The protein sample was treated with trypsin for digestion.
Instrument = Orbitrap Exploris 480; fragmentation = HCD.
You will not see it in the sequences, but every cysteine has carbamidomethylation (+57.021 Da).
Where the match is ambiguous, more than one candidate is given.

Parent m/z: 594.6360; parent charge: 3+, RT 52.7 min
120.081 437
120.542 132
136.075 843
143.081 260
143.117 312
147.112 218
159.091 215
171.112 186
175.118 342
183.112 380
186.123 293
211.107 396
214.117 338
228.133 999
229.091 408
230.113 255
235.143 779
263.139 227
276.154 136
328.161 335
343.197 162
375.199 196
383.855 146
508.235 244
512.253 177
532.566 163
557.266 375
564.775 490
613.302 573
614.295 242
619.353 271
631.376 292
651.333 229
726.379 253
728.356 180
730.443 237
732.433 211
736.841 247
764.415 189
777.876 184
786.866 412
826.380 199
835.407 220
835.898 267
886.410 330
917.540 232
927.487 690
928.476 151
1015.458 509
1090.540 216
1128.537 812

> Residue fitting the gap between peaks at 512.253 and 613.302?
Spacing 101.049 -> threonine (T), residue mass 101.048.

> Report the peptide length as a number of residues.
A total of 15 residues.

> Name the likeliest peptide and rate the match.
  LNVNNVLECITHAER - very strong, 99%

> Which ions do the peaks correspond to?
* 175.118 = y1+
* 211.107 = b2-NH3+
* 228.133 = b2+
* 328.161 = internal-NVN
* 375.199 = y3+
* 508.235 = y8++
* 512.253 = y4+
* 564.775 = y9++
* 613.302 = y5+
* 726.379 = y6+
* 728.356 = y12++
* 777.876 = y13++
* 886.410 = y7+
* 1015.458 = y8+
* 1128.537 = y9+